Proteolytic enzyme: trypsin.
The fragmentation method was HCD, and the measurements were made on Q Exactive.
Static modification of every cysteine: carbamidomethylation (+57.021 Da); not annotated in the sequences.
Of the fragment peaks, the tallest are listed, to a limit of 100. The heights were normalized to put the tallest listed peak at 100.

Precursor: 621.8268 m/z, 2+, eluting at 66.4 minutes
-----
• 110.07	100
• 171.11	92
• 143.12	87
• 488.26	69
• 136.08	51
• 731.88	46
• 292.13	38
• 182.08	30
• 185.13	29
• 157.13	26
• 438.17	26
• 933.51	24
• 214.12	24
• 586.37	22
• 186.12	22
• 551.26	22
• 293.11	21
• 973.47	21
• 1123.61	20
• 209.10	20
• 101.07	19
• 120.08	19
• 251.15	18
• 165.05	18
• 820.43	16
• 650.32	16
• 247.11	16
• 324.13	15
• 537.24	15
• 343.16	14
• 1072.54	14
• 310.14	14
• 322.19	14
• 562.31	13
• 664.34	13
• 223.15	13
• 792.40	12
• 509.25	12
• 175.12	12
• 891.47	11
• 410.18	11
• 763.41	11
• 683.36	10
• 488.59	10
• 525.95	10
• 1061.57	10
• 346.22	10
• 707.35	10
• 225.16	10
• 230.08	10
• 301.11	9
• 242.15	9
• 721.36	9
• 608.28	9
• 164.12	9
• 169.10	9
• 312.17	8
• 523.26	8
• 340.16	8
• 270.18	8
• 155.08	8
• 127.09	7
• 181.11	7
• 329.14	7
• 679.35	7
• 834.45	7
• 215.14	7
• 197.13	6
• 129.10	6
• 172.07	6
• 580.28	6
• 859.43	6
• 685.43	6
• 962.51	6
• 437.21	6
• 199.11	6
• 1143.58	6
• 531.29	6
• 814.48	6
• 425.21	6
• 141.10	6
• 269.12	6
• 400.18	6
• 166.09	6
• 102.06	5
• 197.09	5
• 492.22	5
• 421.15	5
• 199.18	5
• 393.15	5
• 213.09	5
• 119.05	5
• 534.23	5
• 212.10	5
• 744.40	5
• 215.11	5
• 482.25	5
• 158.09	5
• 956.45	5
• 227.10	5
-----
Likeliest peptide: VAVNDAHLLQY
Chance of being right: 99%
Modified residues: none
Molecular formula: C56H87N15O17
Mass error: -1.1 ppm
Share of listed intensity explained: 45%
Observed mass: 1241.639 Da
Stretches of unproven order: A6-H7
Peak assignments:
- 101.07: Imm-Q
- 110.07: Imm-H
- 136.08: Imm-Y
- 143.12: a2
- 171.11: b2
- 182.08: y1
- 270.18: b3
- 292.13: y2-18
- 293.11: y2-17
- 301.11: int(NDA)
- 310.14: y2
- 322.19: int(AHL)
- 324.13: int(DAH)
- 329.14: int(VND)
- 400.18: int(AVND)
- 437.21: int(DAHL)
- 438.17: int(NDAH)
- 531.29: b10^2
- 679.35: a7
- 707.35: b7
- 744.40: y6
- 820.43: b8
- 859.43: y7
- 933.51: b9
- 956.45: y8-17
- 973.47: y8
- 1061.57: b10
- 1072.54: y9
- 1143.58: y10